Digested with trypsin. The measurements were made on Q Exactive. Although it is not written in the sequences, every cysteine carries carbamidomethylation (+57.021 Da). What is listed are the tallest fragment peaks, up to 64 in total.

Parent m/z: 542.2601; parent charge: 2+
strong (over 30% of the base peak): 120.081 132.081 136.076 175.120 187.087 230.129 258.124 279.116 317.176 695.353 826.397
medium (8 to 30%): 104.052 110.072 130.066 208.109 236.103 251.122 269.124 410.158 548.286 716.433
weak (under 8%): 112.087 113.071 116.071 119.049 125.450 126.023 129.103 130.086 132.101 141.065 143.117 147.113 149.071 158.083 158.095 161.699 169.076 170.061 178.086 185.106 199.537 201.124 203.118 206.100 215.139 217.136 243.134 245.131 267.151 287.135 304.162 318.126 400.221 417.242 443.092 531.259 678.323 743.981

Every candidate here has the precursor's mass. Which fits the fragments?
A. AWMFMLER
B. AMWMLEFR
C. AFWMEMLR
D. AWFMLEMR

AWMFMLER (A). How many b and y ions does each candidate match? 7 for A, 2 for B, 2 for C and 4 for D.

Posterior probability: 0.99
Assigned peaks: 104.05 immonium M, 112.09 immonium R-NH3, 120.08 immonium F, 158.10 y1-NH3, 175.12 y1, 215.14 int. LE-CO, 217.14 int. ML-CO, 230.13 a2, 243.13 int. LE, 245.13 int. ML, 251.12 int. MF-CO, 258.12 b2, 279.12 int. MF, 287.14 y2-NH3, 304.16 y2, 318.13 int. WM, 400.22 y3-NH3, 410.16 int. MFM, 417.24 y3, 531.26 y4-NH3, 548.29 y4, 678.32 y5-NH3, 695.35 y5, 826.40 y6